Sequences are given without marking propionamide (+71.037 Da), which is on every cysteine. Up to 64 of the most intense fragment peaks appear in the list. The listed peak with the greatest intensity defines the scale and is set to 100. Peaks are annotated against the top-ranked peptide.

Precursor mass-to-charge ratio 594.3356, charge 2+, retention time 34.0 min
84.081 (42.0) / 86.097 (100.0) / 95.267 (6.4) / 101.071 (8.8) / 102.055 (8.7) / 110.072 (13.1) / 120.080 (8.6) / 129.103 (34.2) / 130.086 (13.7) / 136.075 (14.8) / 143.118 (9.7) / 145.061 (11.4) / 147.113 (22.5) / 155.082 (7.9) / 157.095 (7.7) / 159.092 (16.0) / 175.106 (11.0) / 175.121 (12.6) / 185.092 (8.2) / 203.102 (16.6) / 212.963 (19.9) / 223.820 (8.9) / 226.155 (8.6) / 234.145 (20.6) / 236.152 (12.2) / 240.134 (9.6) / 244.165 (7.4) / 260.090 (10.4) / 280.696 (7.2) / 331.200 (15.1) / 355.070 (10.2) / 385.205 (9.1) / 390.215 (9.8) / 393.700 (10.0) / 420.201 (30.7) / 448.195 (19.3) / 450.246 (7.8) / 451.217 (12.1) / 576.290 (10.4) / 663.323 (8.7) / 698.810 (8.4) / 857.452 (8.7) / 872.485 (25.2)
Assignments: y1 +K (147.11), y2 +P (244.17), y3 +S (331.20), y8 (872.49), b2 +TT (203.10), y1-H2O (129.10), y1-NH3 (130.09), y2-H2O (226.16), b2-H2O (185.09), b4-H2O (385.21), a2 (175.11), imm K-NH3 (84.08), imm L/I (86.10), imm Q (101.07)
Assignment: TTISNLQVSPK
Reliability: very strong, 99%
Modified residues: none
Formula: C51H90N14O18
Monoisotopic mass: 1186.6558 Da
Error: +0.8 ppm
Bond coverage: 5 of 10
Organism: Bos taurus

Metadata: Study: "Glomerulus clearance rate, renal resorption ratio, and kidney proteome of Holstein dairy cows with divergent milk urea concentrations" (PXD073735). This one is from Bos taurus. Experimental condition: strain: German Holstein; material: kidney cortex and medulla; medium: total mixed ration, 15% crude protein. Protein digestion was performed with trypsin. Analysis was carried out on Q Exactive HF.